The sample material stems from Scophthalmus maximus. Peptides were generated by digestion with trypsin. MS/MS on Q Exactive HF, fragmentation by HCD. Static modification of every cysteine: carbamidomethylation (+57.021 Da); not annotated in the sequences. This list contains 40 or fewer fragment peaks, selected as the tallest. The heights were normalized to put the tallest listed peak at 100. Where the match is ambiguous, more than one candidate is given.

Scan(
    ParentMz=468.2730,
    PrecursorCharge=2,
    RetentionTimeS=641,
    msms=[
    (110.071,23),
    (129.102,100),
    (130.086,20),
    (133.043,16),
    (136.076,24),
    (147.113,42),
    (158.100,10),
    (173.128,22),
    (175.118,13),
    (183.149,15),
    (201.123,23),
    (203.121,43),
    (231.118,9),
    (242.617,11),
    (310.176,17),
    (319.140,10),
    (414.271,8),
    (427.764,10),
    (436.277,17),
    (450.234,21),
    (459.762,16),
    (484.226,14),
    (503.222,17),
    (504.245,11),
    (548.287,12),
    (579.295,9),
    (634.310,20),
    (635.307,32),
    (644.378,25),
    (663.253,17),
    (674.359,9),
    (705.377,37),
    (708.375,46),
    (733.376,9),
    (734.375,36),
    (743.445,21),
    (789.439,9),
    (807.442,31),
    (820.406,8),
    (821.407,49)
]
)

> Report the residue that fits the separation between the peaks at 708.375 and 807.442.
Measured gap 99.067 versus residue mass 99.068: a match to valine (V).

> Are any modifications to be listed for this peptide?
Yes, the peptide carries oxidation on M4.

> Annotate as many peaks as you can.
* 147.113 = y1+ +K
* 414.271 = y4+ +GPL
* 708.375 = y6+ +FM(ox)
* 807.442 = y7+ +V
* 579.295 = b5+
* 789.439 = b7+ +PL
* 129.102 = y1-H2O+
* 130.086 = y1-NH3+
* 644.378 = y6-CH4SO+
* 743.445 = y7-CH4SO+
* 436.277 = parent-CH4SO++
* 459.762 = parent-NH3++

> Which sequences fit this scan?
KVFM(ox)GPLK (99%)

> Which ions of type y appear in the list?
y1, y4, y6 and y7.

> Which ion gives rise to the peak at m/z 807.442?
mz=807.442; ion=y7+; description=the last 7 residues (VFMGPLK), charge 1+

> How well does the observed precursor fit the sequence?
theoretical_mz=468.2728; error=+0.5 ppm.